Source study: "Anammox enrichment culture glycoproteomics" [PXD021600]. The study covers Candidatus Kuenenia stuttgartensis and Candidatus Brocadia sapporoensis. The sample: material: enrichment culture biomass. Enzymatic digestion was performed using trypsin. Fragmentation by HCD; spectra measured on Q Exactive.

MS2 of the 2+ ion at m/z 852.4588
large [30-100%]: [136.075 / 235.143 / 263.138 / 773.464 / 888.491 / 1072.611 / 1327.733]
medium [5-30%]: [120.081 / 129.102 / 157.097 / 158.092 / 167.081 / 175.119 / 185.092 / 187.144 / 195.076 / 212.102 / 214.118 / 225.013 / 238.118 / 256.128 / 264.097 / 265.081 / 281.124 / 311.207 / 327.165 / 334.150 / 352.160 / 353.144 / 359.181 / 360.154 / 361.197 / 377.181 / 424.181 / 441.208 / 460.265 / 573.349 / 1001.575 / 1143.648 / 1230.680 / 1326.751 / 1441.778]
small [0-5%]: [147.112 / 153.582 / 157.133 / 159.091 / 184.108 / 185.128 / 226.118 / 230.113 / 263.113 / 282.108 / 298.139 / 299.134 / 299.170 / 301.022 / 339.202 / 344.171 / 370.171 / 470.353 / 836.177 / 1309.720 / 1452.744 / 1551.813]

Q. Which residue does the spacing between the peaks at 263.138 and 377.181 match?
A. It works out to 114.043, which fits asparagine (N) (residue mass 114.043).

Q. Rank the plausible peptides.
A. YVNPSAAIN[Deamidated]SLLVWR [confident]

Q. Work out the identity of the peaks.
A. immonium Y at 136.08, int. PS-CO at 157.10, int. AI-CO at 157.13, y1-NH3 at 158.09, immonium W at 159.09, int. PS-H2O at 167.08, y1 at 175.12, int. NP-CO at 184.11, int. PS at 185.09, int. AI at 185.13, int. NP at 212.10, int. VN at 214.12, int. SAA at 230.11, a2 at 235.14, int. PSA-H2O at 238.12, int. PSA at 256.13, b2 at 263.14, int. NPS-H2O at 281.12, int. NPS at 299.13, int. PSAA at 327.17, y2-NH3 at 344.17, b3-NH3 at 360.15, y2 at 361.20, int. NPSA at 370.17, b3 at 377.18, y3 at 460.27, y4 at 573.35, y6 at 773.46, y7 at 888.49, y8 at 1001.58, y9 at 1072.61, y10 at 1143.65, y11 at 1230.68, y12-H2O at 1309.72, y12 at 1327.73, y13 at 1441.78